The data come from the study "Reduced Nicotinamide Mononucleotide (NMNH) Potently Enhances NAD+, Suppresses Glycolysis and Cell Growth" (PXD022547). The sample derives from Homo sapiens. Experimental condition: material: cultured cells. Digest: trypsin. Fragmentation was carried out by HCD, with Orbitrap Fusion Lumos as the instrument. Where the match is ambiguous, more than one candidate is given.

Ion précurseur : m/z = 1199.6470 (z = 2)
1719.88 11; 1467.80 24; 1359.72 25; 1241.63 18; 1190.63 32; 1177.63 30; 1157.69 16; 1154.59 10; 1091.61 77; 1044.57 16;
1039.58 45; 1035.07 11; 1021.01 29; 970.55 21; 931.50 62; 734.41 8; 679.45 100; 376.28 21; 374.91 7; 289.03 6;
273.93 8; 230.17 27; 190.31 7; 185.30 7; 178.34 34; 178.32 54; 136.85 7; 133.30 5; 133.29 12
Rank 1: TDLEK(+229.16)DIISDTSGDFRK(+229.16)
Est. probability: 99%
Modified residues: a TMT 6/10/11-plex tag on K5 and a TMT 6/10/11-plex tag on K17
Chemical formula: C98[13C]8H174N24[15N]2O36
Calculated monoisotopic mass: 2397.2793 Da
Cleavages seen: 10 of 16
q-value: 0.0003
Measured neutral mass: 2397.279 Da
Order taken from the database: T1-D2, K5-D6, T11-D14, F15-R16
Labelled peaks:
ion	m/z
y1	376.28
y3	679.45
y7	1039.58
y8	1154.59
y9	1241.63
y11	1467.80
y11²⁺	734.41
y13²⁺	970.55
y14²⁺	1035.07
y15²⁺	1091.61
b6	931.50
b7	1044.57
b10	1359.72
parent-H2O²⁺	1190.63
cleaved tag	230.17